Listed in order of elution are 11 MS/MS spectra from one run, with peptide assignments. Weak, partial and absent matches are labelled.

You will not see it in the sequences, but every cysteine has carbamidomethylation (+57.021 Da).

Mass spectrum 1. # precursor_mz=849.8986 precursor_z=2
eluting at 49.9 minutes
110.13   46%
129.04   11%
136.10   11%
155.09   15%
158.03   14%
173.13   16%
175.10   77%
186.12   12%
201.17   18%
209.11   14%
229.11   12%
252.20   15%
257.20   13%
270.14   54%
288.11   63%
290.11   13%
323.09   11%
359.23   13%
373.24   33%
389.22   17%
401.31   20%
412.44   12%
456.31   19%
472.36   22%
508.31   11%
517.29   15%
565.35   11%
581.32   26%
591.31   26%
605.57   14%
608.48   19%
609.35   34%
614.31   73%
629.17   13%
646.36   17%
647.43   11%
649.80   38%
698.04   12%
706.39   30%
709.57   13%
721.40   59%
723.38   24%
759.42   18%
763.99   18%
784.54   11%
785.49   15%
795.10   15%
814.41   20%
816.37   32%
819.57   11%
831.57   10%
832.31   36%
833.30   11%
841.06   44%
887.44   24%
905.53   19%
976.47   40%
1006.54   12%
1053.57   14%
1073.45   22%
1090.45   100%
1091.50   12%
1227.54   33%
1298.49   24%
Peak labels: 175.10: y1, 290.11: y2, 389.22: y3, 517.29: y4, 646.36: y5, 759.42: y6, 816.37: y7, 976.47: y8, 1090.45: y9, 1227.54: y10, 614.31: y10++, 1298.49: y11, 649.80: y11++, 763.99: y13++, 814.41: y14++, 173.13: b2, 288.11: b3, 401.31: b4, 472.36: b5, 609.35: b6, 723.38: b7, 1053.57: b10, 1073.45: y9-NH3, 155.09: b2-H2O, 270.14: b3-H2O, 591.31: b6-H2O, 373.24: a4, 581.32: a6, 706.39: y12++ or b7-NH3, 841.06: prec-H2O++, 110.13: H immonium, 1091.50: y9 13C
Sequence: ATDIAHNCGLQ[+0.9840]QVDR, probability 70% or ATDIAHNCGLQQ[+0.9840]VDR, probability 30%
The doubt is over which residue is modified.
Measured neutral mass: 1697.783 Da

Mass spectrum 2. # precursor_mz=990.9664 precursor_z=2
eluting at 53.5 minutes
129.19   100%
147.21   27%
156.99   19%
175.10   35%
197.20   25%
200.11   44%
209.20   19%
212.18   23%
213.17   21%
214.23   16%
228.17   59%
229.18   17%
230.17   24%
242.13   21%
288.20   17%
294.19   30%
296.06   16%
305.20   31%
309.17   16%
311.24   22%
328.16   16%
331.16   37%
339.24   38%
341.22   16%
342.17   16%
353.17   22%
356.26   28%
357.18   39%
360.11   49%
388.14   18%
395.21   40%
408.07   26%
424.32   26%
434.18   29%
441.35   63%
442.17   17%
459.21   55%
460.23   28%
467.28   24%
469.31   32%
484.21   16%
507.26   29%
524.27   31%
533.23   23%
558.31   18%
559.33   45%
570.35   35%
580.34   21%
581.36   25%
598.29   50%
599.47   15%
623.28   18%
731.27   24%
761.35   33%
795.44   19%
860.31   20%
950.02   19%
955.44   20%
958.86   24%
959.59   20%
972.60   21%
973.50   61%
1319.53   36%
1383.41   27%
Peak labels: 147.21: y1, 294.19: y2, 395.21: y3, 524.27: y4, 623.28: y5, 795.44: y7, 242.13: b2, 356.26: b3, 469.31: b4, 598.29: b5, 129.19: y1-H2O, 507.26: y4-NH3, 339.24: b3-NH3, 580.34: b5-H2O, 581.36: b5-NH3, 328.16: a3, 441.35: a4, 570.35: a5, 599.47: b5 13C
Sequence: KLNIEPNDFN[+0.9840]GDVETM[+15.9949]K, probability 85% or KLNIEPN[+0.9840]DFNGDVETM[+15.9949]K, probability 10%
The doubt is over which residue is modified.
Formula: C84H133N21O32S
Protein's organism: Salmonella phage
Measured neutral mass: 1979.918 Da
Order taken from the database: K1-L2, P6-N10, G11-D12

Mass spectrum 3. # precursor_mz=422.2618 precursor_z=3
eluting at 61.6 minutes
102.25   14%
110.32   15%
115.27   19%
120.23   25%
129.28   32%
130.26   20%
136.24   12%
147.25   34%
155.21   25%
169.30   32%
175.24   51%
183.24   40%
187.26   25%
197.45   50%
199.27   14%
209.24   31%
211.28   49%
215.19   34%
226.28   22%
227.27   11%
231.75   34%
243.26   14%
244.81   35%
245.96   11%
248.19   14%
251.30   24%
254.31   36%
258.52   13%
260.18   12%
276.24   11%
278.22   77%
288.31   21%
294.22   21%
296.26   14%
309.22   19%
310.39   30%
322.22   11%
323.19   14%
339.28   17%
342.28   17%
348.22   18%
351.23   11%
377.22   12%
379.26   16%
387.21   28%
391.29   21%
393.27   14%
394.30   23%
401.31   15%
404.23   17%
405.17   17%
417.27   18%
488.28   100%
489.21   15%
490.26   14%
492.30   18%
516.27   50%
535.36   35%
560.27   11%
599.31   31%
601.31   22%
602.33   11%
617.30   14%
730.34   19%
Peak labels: 147.25: y1, 278.22: y2, 391.29: y3, 488.28: y4, 244.81: y4++, 617.30: y5, 309.22: y5++, 730.34: y6, 226.28: b2, 323.19: b3, 535.36: b5, 404.23: b4-H2O, 489.21: y4 13C
Sequence: [+26.0157]-AKPVLLEPIMK, probability 85% or none of these, probability 15%
Measured neutral mass: 1263.764 Da
Order taken from the database: A1-K2, V4-L5

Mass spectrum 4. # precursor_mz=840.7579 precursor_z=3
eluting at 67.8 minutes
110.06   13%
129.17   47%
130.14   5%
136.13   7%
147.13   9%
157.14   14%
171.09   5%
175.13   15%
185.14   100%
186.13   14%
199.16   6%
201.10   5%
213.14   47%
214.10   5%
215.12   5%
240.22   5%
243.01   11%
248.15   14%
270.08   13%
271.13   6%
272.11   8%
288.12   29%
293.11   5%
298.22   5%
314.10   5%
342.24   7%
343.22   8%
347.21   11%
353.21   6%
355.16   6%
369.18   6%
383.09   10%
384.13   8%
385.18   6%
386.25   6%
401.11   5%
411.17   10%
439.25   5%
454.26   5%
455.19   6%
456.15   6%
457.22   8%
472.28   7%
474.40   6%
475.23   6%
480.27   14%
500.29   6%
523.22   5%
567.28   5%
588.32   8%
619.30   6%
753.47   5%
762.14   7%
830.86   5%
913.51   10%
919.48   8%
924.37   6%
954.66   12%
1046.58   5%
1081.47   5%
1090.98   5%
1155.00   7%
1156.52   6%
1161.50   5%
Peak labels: 147.13: y1, 248.15: y2, 347.21: y3, 475.23: y4, 588.32: y5, 913.51: y8, 1156.52: y11, 954.66: y18++, 1046.58: y20++, 213.14: b2, 342.24: b3, 500.29: b5, 129.17: y1-H2O, 411.17: b4-H2O, 185.14: a2, 314.10: a3, 472.28: a5, 110.06: H immonium
Sequence: VLESAIANAEHNDGADIDD[-18.0106]LKVTK, probability 65% or VLESAIANAEHNDGADID[-18.0106]DLKVTK, probability 20% or none of these, probability 15%
The doubt is over which residue is modified.
Measured neutral mass: 2519.252 Da

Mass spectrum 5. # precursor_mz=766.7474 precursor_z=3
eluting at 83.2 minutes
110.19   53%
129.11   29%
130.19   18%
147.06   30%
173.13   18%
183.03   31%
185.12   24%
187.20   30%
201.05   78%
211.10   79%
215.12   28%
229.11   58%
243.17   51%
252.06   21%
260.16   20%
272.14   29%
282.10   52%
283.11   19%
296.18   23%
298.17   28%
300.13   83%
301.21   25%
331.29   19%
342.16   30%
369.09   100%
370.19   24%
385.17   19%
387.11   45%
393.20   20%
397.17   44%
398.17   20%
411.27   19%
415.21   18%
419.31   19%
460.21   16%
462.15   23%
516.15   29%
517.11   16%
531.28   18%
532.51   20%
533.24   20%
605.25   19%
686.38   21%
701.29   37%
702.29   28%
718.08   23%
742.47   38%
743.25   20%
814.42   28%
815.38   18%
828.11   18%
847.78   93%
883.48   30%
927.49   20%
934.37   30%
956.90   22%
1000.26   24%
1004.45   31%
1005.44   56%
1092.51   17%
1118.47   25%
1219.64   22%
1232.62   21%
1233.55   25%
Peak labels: 147.06: y1, 260.16: y2, 331.29: y3, 460.21: y4, 531.28: y5, 701.29: y7, 814.42: y8, 927.49: y9, 1232.62: y12, 742.47: y14++, 847.78: y16++, 883.48: y17++, 956.90: y18++, 1000.26: y19++, 229.11: b2, 300.13: b3, 387.11: b4, 605.25: b6, 686.38: b13++, 828.11: b16++, 129.11: y1-H2O, 243.17: y2-NH3, 211.10: b2-H2O, 282.10: b3-H2O, 369.09: b4-H2O, 516.15: b5-H2O, 934.37: b9-H2O, 201.05: a2, 272.14: a3, 110.19: H immonium, 370.19: b4-H2O 13C
Sequence: [+26.0157]-DSASFAPLHNPAHLIGIAEALK, probability 90%
Measured neutral mass: 2297.220 Da
Order taken from the database: D1-S2, P7-L8, H9-N10, P11-H13

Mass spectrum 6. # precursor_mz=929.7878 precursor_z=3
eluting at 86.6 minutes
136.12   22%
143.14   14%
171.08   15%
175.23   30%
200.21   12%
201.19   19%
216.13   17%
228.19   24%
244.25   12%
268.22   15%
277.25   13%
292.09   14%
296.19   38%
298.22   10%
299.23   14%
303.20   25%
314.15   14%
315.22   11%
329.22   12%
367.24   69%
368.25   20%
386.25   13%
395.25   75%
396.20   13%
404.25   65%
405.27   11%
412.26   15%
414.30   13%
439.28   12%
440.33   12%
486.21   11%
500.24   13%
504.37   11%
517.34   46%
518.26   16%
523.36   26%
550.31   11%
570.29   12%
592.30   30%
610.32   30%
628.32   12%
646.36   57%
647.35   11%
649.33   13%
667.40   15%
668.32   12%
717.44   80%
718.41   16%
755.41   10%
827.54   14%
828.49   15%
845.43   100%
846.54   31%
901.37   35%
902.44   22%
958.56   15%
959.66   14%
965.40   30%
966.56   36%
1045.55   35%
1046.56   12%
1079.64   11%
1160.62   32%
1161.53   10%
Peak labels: 175.23: y1, 303.20: y2, 404.25: y3, 517.34: y4, 646.36: y5, 717.44: y6, 845.43: y7, 958.56: y8, 1045.55: y9, 1160.62: y10, 296.19: b3, 395.25: b4, 523.36: b5, 610.32: b6, 386.25: y3-H2O, 628.32: y5-H2O, 828.49: y7-NH3, 592.30: b6-H2O, 965.40: b10-H2O, 268.22: a3, 367.24: a4, 396.20: b4 13C, 405.27: y3 13C, 518.26: y4 13C, 647.35: y5 13C, 718.41: y6 13C, 846.54: y7 13C, 1046.56: y9 13C, 1161.53: y10 13C
Sequence: [-18.0106]-ELAVQSANSTNSQSDLDSIQAEITQR, probability 65% or none of these, probability 35%
Measured neutral mass: 2786.342 Da

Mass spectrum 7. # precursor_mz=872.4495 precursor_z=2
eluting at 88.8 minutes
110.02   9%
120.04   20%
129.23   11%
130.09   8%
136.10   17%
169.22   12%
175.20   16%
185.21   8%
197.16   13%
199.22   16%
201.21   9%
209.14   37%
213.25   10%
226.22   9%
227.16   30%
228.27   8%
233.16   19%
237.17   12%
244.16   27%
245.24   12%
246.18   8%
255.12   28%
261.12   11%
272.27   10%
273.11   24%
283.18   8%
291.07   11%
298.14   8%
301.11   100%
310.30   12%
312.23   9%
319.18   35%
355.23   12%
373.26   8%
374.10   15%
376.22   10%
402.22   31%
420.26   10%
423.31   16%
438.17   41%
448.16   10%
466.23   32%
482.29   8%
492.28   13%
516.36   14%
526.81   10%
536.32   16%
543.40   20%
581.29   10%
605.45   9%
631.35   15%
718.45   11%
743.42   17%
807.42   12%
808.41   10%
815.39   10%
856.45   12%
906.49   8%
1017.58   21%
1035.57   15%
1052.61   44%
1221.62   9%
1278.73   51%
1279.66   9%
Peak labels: 244.16: y2, 373.26: y3, 543.40: y5, 743.42: y7, 856.45: y8, 1052.61: y10, 526.81: y10++, 1278.73: y12, 319.18: b2, 466.23: b3, 226.22: y2-H2O, 227.16: y2-NH3, 355.23: y3-H2O, 1035.57: y10-NH3, 301.11: b2-H2O, 448.16: b3-H2O, 291.07: a2, 438.17: a3, 120.04: F immonium, 1279.66: y12 13C
Sequence: [+42.0106]-M[+15.9949]EFPEPVISIAVEPK, probability 80% or none of these, probability 20%
Measured neutral mass: 1742.884 Da

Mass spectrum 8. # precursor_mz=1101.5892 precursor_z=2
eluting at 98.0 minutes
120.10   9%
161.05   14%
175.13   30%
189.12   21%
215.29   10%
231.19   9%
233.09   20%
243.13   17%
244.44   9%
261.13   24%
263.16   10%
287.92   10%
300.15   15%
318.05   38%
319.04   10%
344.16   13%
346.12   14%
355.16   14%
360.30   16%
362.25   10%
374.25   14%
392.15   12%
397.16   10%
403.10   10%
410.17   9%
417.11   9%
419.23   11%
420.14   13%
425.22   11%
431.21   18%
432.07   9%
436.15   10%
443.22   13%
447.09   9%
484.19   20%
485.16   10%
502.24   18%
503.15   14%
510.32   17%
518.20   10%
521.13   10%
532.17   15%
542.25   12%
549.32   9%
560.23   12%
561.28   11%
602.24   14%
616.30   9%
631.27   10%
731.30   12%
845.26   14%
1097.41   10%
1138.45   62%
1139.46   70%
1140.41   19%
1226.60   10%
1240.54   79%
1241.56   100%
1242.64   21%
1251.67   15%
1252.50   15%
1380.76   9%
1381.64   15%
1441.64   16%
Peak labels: 175.13: y1, 360.30: y3, 602.24: y5, 731.30: y6, 1240.54: y11, 261.13: b2, 362.25: b3, 243.13: b2-H2O, 344.16: b3-H2O, 1241.56: b12-H2O, 233.09: a2, 120.10: F immonium, 1242.64: b12-H2O 13C
Sequence: IFTEDGVSIPVTVIEVE[+14.0157]ANR, probability 35% or none of these, probability 65%
Measured neutral mass: 2201.164 Da

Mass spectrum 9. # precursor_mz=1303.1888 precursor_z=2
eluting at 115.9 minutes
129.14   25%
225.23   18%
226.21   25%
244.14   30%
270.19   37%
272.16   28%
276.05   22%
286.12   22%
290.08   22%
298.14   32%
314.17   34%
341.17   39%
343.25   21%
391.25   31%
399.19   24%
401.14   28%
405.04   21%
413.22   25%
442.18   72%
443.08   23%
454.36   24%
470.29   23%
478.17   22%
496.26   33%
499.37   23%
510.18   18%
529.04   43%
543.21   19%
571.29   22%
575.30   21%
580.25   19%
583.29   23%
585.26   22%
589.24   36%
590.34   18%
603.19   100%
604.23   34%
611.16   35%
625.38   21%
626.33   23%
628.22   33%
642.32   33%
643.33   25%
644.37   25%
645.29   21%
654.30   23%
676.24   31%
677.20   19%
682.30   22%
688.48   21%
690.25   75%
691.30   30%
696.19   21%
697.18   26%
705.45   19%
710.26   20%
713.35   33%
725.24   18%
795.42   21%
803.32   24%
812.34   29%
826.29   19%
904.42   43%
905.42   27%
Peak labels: 290.08: y2, 405.04: y3, 603.19: y5, 690.25: y6, 803.32: y7, 904.42: y8, 270.19: b3, 399.19: b4, 628.22: b6, 812.34: b8, 585.26: y5-H2O, 496.26: b5-NH3, 611.16: b6-NH3, 795.42: b8-NH3, 713.35: a7, 604.23: y5 13C, 691.30: y6 13C, 905.42: y8 13C
Sequence: LGVENDIALLNYLSSVTLSPTDKE[+14.0157], probability 35% or none of these, probability 65%
Measured neutral mass: 2604.363 Da

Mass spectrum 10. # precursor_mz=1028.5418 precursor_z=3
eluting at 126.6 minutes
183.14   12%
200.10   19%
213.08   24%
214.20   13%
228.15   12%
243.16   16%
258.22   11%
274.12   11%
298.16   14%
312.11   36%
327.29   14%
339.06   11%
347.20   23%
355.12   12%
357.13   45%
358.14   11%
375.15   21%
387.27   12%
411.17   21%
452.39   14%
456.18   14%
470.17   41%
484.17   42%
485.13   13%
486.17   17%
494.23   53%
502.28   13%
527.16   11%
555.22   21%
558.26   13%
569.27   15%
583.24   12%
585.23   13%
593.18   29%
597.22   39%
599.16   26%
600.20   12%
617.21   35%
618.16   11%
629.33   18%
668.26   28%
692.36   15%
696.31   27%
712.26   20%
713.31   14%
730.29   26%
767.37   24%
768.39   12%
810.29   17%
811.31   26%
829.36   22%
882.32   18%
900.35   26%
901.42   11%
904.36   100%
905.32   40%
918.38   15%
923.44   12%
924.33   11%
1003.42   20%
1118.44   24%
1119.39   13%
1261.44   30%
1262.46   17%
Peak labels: 347.20: y3, 494.23: y4, 593.18: y5, 692.36: y6, 904.36: y8, 1003.42: y9, 502.28: y9++, 1118.44: y10, 1261.44: y11, 274.12: b3, 375.15: b4, 617.21: b6, 730.29: b7, 829.36: b8, 900.35: b9, 357.13: b4-H2O, 470.17: b5-H2O, 712.26: b7-H2O, 811.31: b8-H2O, 882.32: b9-H2O, 358.14: b4-H2O 13C, 618.16: b6 13C, 901.42: b9 13C, 905.32: y8 13C, 1119.39: y10 13C, 1262.46: y11 13C
Sequence: DTGTIEIVAPLSGEIVNIE[+14.0157]DVPDVVFAEK, probability 70% or DTGTIEIVAPLSGE[+14.0157]IVNIEDVPDVVFAEK, probability 10% or none of these, probability 20%
The doubt is over which residue is modified.
Measured neutral mass: 3082.604 Da

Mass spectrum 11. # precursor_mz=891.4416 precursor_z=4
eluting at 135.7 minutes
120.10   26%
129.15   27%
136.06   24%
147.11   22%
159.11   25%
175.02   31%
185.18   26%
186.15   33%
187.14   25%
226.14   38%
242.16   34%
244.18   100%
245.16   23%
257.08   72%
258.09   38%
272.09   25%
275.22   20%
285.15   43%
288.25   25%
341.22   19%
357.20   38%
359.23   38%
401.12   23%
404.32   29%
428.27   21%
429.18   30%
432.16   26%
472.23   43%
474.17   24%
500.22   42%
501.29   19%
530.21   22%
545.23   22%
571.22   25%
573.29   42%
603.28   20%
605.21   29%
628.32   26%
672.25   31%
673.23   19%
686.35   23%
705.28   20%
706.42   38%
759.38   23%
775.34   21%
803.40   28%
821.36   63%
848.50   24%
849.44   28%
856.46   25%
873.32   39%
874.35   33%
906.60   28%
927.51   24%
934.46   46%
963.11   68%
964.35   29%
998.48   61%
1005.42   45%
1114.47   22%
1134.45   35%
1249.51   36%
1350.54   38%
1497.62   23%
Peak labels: -
Sequence: none found
Measured neutral mass: 3561.737 Da

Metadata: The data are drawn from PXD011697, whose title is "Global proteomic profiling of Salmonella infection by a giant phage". The sample originates from Salmonella phage SPN3US. Experimental condition: material: cells; medium: M9CA medium with glucose. Digest: trypsin. Mass spectrometer: Orbitrap Fusion Lumos. Fragment masses are of low resolution, good to about 0.5 m/z.